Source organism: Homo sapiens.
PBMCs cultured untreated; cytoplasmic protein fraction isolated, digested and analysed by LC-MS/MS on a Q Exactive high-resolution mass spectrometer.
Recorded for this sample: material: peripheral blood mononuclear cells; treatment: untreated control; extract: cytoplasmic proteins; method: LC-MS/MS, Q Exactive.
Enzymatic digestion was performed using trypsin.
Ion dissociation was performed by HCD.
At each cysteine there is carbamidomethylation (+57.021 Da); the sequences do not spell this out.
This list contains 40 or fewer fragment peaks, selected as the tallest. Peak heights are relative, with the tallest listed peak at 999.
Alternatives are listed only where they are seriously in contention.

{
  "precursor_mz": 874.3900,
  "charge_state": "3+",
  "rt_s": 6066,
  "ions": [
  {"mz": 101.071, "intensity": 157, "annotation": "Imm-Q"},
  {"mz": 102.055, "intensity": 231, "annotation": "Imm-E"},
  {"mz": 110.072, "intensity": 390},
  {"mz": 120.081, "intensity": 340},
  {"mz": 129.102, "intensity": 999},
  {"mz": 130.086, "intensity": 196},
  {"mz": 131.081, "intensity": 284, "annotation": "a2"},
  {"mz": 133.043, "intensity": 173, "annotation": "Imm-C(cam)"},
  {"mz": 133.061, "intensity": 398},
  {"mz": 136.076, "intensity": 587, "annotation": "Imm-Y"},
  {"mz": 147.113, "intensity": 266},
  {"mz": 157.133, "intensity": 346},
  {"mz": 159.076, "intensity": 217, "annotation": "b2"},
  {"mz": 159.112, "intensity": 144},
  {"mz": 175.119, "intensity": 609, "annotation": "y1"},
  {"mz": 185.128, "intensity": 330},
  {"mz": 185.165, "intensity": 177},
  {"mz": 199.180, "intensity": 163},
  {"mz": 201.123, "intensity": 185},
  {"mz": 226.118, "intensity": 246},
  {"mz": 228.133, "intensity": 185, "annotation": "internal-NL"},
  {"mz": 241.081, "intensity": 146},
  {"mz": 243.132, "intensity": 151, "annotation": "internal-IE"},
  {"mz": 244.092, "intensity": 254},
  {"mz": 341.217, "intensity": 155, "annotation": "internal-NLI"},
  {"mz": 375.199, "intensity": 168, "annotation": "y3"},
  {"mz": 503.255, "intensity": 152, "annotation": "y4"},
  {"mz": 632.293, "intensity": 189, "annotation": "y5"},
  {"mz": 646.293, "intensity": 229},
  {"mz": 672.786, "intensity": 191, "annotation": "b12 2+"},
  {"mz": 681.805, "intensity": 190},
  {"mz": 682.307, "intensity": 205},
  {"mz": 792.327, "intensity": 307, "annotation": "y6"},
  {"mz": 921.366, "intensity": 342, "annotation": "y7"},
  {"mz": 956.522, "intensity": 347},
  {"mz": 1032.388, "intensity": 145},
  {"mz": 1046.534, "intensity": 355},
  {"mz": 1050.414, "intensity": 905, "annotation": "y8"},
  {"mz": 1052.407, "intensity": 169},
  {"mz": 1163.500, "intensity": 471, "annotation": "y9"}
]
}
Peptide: SASYKYSEEANNLIEECEQAER selected as M+1 (good, 90%)
Modified residues: only the fixed ones; Chemical formula: C108H166N30O44S; Theoretical neutral mass: 2619.1395 Da; Bond coverage: 10 of 21; From protein: ERO1-like protein alpha (ERO1A, Q96HE7); Species: Homo sapiens; Measured neutral mass: 2620.148 Da (M+1 peak); Residues the ladder does not order: S1-A2, S3-N12, A20-E21